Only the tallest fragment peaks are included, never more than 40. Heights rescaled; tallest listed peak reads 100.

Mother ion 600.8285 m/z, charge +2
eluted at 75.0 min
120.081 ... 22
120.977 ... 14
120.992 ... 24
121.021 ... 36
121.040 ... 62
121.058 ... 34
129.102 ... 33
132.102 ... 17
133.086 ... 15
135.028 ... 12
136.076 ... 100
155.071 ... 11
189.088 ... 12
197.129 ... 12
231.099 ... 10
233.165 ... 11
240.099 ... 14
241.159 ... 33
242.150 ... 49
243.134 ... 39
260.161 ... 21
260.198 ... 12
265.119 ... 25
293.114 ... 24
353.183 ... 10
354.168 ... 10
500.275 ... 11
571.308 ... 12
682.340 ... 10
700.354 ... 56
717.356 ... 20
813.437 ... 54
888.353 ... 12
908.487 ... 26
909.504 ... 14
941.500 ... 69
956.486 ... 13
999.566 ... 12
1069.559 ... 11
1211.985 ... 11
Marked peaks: {"132.102": "y1", "242.150": "y2-H2O", "243.134": "y2-NH3", "260.161": "y2", "500.275": "b4", "571.308": "b5", "682.340": "b6-H2O", "700.354": "b6", "813.437": "b7", "941.500": "b8", "1069.559": "b9"}
Top candidate: KELEAEIQQL
ID confidence: 0.99
Elemental formula: C52H89N13O19; Monoisotopic mass: 1199.6398 Da; Mass error: +2.2 ppm; Share of listed intensity explained: 35%; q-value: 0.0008; Protein match: Protein diaphanous homolog 2 (DIAPH2, O60879); Position in protein: 526-535; Species: Homo sapiens; Residues whose order the peaks leave open: K1-E4

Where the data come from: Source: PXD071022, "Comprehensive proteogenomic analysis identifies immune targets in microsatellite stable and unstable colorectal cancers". The origin of the sample is Homo sapiens. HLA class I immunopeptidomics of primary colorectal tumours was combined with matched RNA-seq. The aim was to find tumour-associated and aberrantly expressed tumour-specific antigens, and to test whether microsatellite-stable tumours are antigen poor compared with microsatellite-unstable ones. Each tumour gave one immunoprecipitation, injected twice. Experimental condition: material: primary tumor tissue (colon); clinical group: colorectal adenocarcinoma; extract: HLA class I peptides (W6/32 immunoprecipitation). Enzyme field: none; sample not digested. MS instrument: Orbitrap Ascend.